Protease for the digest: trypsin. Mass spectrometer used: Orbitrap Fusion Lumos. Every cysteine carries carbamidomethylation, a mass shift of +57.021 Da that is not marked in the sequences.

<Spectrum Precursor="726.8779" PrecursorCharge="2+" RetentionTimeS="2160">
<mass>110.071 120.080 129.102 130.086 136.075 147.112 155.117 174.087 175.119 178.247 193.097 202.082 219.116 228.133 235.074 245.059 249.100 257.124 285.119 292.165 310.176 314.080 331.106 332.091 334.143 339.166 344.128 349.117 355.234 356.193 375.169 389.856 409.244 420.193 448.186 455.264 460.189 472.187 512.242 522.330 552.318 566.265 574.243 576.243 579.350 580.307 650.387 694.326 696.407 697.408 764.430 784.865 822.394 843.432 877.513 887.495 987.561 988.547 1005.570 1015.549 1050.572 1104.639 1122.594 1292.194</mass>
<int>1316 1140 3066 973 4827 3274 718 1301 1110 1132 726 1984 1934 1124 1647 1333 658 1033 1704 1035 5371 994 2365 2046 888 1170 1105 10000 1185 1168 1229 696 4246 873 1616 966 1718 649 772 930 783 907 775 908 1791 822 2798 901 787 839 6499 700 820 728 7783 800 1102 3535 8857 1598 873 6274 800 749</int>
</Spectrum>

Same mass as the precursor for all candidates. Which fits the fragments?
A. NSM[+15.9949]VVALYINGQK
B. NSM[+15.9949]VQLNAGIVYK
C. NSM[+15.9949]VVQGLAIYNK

B; NSM[+15.9949]VQLNAGIVYK. b and y ions with a match: 6 for A, 14 for B and 6 for C.

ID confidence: very high, 99%
Fragment ions: 147.112 -> y1, 310.176 -> y2, 409.244 -> y3, 522.330 -> y4, 579.350 -> y5, 650.387 -> y6, 764.430 -> y7, 877.513 -> y8, 1005.570 -> y9, 1104.639 -> y10, 202.082 -> b2, 349.117 -> b3, 448.186 -> b4, 576.243 -> b5, 129.102 -> y1-H2O, 130.086 -> y1-NH3, 292.165 -> y2-H2O, 988.547 -> y9-NH3, 285.119 -> b3-CH4SO, 331.106 -> b3-H2O, 332.091 -> b3-NH3, 174.087 -> a2, 420.193 -> a4, 228.133 -> int VQ, 235.074 -> int SM[+15.9949], 334.143 -> int SM[+15.9949]V, 356.193 -> int QLN, 375.169 -> int M[+15.9949]VQ, 136.075 -> imm(Y)